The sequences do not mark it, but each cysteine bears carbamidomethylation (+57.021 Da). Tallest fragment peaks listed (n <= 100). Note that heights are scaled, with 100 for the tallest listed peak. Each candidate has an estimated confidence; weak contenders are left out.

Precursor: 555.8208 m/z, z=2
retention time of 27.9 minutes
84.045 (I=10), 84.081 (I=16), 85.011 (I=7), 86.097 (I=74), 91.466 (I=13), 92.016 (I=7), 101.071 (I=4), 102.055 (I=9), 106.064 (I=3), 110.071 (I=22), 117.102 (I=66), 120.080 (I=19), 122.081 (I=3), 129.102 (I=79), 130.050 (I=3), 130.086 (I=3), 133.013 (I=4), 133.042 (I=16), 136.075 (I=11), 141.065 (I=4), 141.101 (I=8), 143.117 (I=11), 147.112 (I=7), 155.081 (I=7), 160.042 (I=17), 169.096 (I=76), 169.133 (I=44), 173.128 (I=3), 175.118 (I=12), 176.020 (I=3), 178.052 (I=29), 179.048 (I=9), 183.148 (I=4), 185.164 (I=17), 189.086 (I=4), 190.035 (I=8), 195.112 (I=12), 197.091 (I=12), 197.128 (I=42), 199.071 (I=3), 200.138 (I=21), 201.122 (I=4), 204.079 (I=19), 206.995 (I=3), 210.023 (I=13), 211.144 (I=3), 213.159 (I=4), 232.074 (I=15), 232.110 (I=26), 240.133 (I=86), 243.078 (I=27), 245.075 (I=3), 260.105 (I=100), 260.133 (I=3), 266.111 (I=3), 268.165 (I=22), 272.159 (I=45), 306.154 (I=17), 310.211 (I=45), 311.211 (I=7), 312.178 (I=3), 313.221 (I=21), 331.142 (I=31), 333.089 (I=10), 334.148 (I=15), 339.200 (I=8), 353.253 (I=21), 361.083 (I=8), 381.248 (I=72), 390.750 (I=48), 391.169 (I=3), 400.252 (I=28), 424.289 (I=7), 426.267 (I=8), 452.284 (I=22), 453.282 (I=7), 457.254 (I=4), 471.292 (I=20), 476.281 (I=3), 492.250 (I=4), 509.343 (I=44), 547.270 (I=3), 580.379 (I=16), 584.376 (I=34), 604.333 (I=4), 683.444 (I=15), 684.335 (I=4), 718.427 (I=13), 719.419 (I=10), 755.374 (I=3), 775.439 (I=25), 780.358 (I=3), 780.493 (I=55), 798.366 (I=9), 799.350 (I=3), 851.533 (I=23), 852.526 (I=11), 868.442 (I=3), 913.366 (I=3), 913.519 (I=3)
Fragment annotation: y3 272.159 | y4 400.252 | y5 471.292 | y6 584.376 | y7 683.444 | y8 780.493 | y8^2 390.750 | y9 851.533 | y9^2 426.267 | b2 260.105 | b3 331.142 | a2 232.110 | int(APV) 268.165 | int(PVL) 310.211 | int(LAK) 313.221 | int(APVL) 381.248 | int(PVLAK) 509.343 | K-17 immonium 84.081 | L/I immonium 86.097 | C(cam) immonium 133.042
Interpretation: VCAPVLAKPGV
Certainty: 99%
Monoisotopic mass: 1109.6267 Da
Species: Homo sapiens
Observed mass: 1109.627 Da
Cleavage: one end was not made by the enzyme

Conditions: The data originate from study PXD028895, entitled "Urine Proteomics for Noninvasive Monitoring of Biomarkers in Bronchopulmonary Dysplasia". The specimen is from Homo sapiens. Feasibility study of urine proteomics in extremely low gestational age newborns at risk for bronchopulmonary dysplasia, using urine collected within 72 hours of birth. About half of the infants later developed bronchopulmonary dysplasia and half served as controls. Sample details: material: urine; time: within 72 hours of birth; extract: MStern Blotting tryptic digest. Proteins were subjected to digestion with trypsin. Fragmentation was carried out by HCD, with Q Exactive as the instrument.